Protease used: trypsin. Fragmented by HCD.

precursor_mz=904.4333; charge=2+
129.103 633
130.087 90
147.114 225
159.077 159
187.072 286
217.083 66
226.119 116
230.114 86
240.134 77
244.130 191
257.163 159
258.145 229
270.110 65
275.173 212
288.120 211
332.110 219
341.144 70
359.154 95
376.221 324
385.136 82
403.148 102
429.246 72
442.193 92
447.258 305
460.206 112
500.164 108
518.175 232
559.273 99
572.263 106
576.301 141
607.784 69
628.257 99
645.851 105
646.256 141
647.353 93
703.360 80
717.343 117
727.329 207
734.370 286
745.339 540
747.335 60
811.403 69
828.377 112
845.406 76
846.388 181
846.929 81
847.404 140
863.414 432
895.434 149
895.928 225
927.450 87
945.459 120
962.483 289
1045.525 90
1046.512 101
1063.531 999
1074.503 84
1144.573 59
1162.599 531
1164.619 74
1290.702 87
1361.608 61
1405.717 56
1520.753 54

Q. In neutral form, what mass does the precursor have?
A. 1806.852 Da; that is (m/z − 1.00728) times 2.

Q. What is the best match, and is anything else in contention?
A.
1. DATDDKVTVESAEATQK 99%

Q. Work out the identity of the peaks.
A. y1 at 147.114, y2 at 275.173, y3 at 376.221, y4 at 447.258, y5 at 576.301, y7 at 734.370, y8 at 863.414, y9 at 962.483, y10 at 1063.531, y11 at 1162.599, y12 at 1290.702, y12 2+ at 645.851, y13 at 1405.717, y13 2+ at 703.360, y14 at 1520.753, y15 2+ at 811.403, y16 2+ at 846.929, b2 at 187.072, b3 at 288.120, b4 at 403.148, b5 at 518.175, b7 at 745.339, b8 at 846.388, b9 at 945.459, b10 at 1074.503, b13 at 1361.608, y1-H2O at 129.103, y1-NH3 at 130.087, y2-H2O at 257.163, y2-NH3 at 258.145, y4-H2O at 429.246, y5-NH3 at 559.273, y7-NH3 at 717.343, y8-H2O at 845.406, y10-H2O at 1045.525, y10-NH3 at 1046.512, b3-H2O at 270.110, b4-H2O at 385.136, b5-H2O at 500.164, b6-H2O at 628.257, b7-H2O at 727.329, b8-H2O at 828.377, b9-H2O at 927.450, b11-H2O 2+ at 572.263, b12-H2O 2+ at 607.784, a2 at 159.077, prec-H2O 2+ at 895.434, prec-NH3 2+ at 895.928, internal TD at 217.083, internal TQ at 230.114, internal DK at 244.130, internal TDD at 332.110, internal TDDK at 460.206